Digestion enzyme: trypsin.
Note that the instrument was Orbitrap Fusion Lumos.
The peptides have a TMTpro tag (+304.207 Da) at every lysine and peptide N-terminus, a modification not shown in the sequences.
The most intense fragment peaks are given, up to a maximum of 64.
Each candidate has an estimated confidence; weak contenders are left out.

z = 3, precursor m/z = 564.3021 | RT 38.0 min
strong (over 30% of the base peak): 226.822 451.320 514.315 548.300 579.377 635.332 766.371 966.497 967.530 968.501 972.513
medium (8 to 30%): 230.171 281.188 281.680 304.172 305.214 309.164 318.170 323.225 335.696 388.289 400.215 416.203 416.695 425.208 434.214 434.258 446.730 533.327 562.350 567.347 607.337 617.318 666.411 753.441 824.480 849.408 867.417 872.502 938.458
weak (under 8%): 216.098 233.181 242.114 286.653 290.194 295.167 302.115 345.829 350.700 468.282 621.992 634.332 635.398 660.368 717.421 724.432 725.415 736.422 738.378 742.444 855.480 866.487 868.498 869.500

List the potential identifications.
{"ENSMTASSQK": "very strong"}

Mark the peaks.
451.320,y1
579.377,y2
290.194,y2²⁺
666.411,y3
753.441,y4
824.480,y5
434.258,b1
548.300,b2
635.332,b3
766.371,b4
867.417,b5
938.458,b6
562.350,y2-NH3
281.680,y2-NH3²⁺
736.422,y4-NH3
617.318,b3-H2O
849.408,b5-H2O
607.337,a3
738.378,a4
216.098,int SQ
305.214,tag ion

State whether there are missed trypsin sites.
No.

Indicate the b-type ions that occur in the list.
b1, b2, b3, b4, b5 and b6.

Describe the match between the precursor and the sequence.
The calculated m/z equals 564.3024; accordingly, the error equals -0.5 ppm.